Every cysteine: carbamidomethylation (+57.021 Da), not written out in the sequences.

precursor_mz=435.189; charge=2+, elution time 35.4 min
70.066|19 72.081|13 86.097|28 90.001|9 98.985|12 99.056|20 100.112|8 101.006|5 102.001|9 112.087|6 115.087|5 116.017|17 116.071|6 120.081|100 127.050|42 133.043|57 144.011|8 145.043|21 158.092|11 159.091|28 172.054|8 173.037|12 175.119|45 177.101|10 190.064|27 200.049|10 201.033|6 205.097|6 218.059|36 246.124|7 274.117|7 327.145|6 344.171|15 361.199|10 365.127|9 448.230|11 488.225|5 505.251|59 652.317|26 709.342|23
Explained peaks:
imm V	72.081
imm R-NH3	112.087
imm F	120.081
a1	133.043
y1-NH3	158.092
y1	175.119
internal GF-CO	177.101
a2	190.064
b2-H2O	200.049
internal GF	205.097
b2	218.059
b3	365.127
y4-NH3	488.225
y4	505.251
y5	652.317
y6	709.342
Possible peptides:
- CGFVCAR (prob. 95%)
PTMs: only the fixed ones
Elemental formula: C35H56N12O10S2
Theoretical neutral mass: 868.3684 Da
Matched intensity: 58%
Bond coverage: 4 of 6
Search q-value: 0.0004
Protein match: WAP four-disulfide core domain protein 8 (WFDC8, Q8IUA0)
Protein's organism: Homo sapiens
Order not fixed by the main ion series: V4-A6

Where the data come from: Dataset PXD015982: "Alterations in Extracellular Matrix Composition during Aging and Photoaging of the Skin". The sample was sourced from Homo sapiens. Experimental condition: material: skin, inner arm (sun-protected). The peptides come from proteins digested with trypsin. The instrument used was LTQ Orbitrap Velos.